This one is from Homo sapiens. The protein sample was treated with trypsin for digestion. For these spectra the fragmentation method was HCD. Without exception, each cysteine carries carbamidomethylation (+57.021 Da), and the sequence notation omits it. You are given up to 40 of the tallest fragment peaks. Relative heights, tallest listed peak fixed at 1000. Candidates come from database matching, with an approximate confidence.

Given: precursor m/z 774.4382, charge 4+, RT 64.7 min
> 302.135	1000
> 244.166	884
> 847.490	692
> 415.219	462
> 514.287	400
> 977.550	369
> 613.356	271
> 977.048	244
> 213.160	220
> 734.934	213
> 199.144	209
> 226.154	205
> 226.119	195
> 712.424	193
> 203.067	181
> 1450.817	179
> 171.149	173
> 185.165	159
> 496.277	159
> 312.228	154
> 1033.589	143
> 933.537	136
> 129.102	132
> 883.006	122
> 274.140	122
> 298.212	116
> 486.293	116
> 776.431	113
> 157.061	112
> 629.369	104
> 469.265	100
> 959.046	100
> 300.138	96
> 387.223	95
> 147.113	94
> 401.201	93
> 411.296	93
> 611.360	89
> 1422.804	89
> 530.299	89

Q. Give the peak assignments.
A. 129.102 y1-H2O; 147.113 y1; 171.149 int(VV-CO); 185.165 int(VL-CO); 199.144 int(VV); 203.067 b2; 213.160 int(VL); 226.119 int(PQ); 226.154 y2-H2O; 244.166 y2; 274.140 a3; 298.212 int(VVV); 302.135 b3; 312.228 int(VLV); 387.223 a4; 411.296 int(VLVV); 415.219 b4; 486.293 a5; 496.277 b5-H2O; 514.287 b5; 613.356 b6; 712.424 b7; 734.934 y13++; 776.431 y7; 847.490 y15++; 883.006 y16++; 933.537 y17++; 977.048 y18++; 977.550 y18++ isotope; 1033.589 y19++

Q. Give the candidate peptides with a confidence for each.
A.
1. SDVLVVVVSMLSTAPQPIRNIVFQSAVPK: 0.99

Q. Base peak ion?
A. The peak at m/z 302.135 is b3: the first 3 residues (SDV), charge 1+.

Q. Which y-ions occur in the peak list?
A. y1, y2, y7, y13, y15, y16, y17, y18 and y19.

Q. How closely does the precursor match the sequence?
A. From the calculated m/z, 774.4388, an error of -0.8 ppm follows.